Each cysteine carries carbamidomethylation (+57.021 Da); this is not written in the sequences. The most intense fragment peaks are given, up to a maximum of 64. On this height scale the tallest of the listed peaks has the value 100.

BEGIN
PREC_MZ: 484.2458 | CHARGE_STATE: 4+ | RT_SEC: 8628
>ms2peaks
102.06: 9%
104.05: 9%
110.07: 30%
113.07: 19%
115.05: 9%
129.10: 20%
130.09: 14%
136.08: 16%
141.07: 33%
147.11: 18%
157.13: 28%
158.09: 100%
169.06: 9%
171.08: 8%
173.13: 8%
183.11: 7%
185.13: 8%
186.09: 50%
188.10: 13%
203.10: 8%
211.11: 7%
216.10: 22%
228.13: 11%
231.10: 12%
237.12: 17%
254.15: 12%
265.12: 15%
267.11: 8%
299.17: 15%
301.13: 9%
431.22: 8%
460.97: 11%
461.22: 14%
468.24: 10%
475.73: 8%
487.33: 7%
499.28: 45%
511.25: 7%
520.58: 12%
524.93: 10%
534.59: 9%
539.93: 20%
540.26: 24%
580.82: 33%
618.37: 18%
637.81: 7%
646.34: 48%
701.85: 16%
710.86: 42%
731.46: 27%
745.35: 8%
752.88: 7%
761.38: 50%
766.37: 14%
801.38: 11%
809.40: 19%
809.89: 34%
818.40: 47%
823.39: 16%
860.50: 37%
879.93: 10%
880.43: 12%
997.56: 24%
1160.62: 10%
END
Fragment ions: 102.06 is immonium E | 104.05 is immonium M | 110.07 is immonium H | 129.10 is y1-H2O | 130.09 is y1-NH3 | 136.08 is immonium Y | 147.11 is y1 | 157.13 is int. AI-CO | 158.09 is a2 | 169.06 is b2-NH3 | 185.13 is int. AI | 186.09 is b2 | 188.10 is int. NT-CO | 203.10 is int. TE-CO | 216.10 is int. NT | 228.13 is int. IN | 231.10 is int. TE | 299.17 is b3 | 301.13 is int. YH | 487.33 is y4 | 499.28 is y8²⁺ | 580.82 is y9²⁺ | 618.37 is y5 | 646.34 is y10²⁺ | 701.85 is y11-H2O²⁺ | 710.86 is y11²⁺ | 731.46 is y6 | 761.38 is y12²⁺ | 809.40 is y13-H2O²⁺ | 809.89 is y13-NH3²⁺ | 818.40 is y13²⁺ | 860.50 is y7 | 997.56 is y8 | 1160.62 is y9
Matches:
* NAINTEMYHEIMRALK [confident, 99%]
Calculated mass: 1932.9550 Da | Precursor mass error: -0.5 ppm | Bonds covered: 12 of 15 | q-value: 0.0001 | Source protein: Enoyl-CoA delta isomerase 2 (ECI2, O75521) | Protein positions: 162-177 | Measured neutral mass: 1932.954 Da

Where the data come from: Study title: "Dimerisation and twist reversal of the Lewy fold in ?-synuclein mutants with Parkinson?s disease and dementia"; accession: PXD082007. The sample was prepared from Homo sapiens. Sample details: material: brain; extract: sarkosyl-insoluble fraction; method: label-free LC-MS/MS, Q Exactive Plus. Digestion enzyme: trypsin. Frag. method: HCD.